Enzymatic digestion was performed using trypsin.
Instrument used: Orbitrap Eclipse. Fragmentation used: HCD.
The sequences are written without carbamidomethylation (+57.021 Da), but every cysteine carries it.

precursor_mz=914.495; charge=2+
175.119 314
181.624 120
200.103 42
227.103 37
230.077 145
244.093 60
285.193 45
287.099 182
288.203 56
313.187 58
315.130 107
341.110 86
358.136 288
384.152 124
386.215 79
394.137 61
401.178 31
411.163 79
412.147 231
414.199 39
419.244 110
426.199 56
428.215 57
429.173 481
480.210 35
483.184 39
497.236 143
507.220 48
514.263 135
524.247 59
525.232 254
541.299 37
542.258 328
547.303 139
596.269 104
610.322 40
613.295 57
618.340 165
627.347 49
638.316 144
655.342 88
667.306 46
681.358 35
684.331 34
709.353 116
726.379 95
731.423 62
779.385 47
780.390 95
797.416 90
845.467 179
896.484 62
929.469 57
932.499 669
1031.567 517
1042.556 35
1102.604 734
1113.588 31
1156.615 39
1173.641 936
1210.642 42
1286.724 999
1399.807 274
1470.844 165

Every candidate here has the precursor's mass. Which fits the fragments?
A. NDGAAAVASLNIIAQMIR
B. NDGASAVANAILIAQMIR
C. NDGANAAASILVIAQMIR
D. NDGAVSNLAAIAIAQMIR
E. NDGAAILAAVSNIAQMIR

E, sequence NDGAAILAAVSNIAQMIR.

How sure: 99%
Peak assignments: 175.119 -> y1, 200.103 -> internal AQ, 230.077 -> b2, 244.093 -> internal DGA, 287.099 -> b3, 288.203 -> y2, 313.187 -> internal IAQ, 315.130 -> internal DGAA, 341.110 -> b4-NH3, 358.136 -> b4, 401.178 -> a5, 411.163 -> b5-H2O, 412.147 -> b5-NH3, 419.244 -> y3, 429.173 -> b5, 514.263 -> a6, 524.247 -> b6-H2O, 525.232 -> b6-NH3, 542.258 -> b6, 547.303 -> y4, 618.340 -> y5, 627.347 -> a7, 638.316 -> b7-NH3, 655.342 -> b7, 709.353 -> b8-NH3, 726.379 -> b8, 731.423 -> y6, 780.390 -> b9-NH3, 797.416 -> b9, 845.467 -> y7, 896.484 -> b10, 932.499 -> y8, 1031.567 -> y9, 1102.604 -> y10, 1156.615 -> y11-NH3, 1173.641 -> y11, 1210.642 -> b13, 1286.724 -> y12, 1399.807 -> y13, 1470.844 -> y14